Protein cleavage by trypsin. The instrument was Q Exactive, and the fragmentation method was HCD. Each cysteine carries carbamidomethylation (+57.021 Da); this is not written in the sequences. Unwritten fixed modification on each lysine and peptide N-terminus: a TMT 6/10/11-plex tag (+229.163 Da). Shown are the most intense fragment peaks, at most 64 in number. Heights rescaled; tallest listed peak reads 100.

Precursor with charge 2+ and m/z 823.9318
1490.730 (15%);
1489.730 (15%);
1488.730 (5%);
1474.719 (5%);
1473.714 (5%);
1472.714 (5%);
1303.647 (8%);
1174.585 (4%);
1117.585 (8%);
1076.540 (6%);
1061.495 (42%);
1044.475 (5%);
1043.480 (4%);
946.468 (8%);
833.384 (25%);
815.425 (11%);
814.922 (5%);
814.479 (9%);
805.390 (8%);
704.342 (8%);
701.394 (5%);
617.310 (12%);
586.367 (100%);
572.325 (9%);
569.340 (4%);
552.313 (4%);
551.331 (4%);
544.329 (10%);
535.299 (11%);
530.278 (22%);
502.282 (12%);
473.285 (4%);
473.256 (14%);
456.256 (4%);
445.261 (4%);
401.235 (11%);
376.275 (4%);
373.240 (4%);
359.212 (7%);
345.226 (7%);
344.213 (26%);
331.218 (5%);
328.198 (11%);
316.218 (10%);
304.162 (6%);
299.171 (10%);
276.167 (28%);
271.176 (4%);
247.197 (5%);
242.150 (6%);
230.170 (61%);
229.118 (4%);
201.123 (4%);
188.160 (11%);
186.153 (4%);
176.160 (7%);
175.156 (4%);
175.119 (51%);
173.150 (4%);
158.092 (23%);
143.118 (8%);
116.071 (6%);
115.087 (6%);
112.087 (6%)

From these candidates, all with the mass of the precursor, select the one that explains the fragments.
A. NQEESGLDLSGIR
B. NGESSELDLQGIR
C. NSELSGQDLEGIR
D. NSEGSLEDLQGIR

Option B.

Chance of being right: 99%
Annotation: imm. R-NH3 = 112.087; y1-NH3 = 158.092; y1 = 175.119; int(LD-CO) = 201.123; int(LD) = 229.118; cleaved tag = 230.170; int(LQ) = 242.150; y2-NH3 = 271.176; int(LQG) = 299.171; a1 = 316.218; y3-NH3 = 328.198; b1 = 344.213; y3 = 345.226; a2 = 373.240; b2 = 401.235; y4-NH3 = 456.256; y4 = 473.285; a3 = 502.282; b3 = 530.278; y5-NH3 = 569.340; y5 = 586.367; b4 = 617.310; y6 = 701.394; b5 = 704.342; a6 = 805.390; y7 = 814.479; prec-H2O++ = 814.922; prec-NH3++ = 815.425; b6 = 833.384; b7 = 946.468; b8-H2O = 1043.480; b8-NH3 = 1044.475; b8 = 1061.495; y10 = 1117.585; b9 = 1174.585; y12 = 1303.647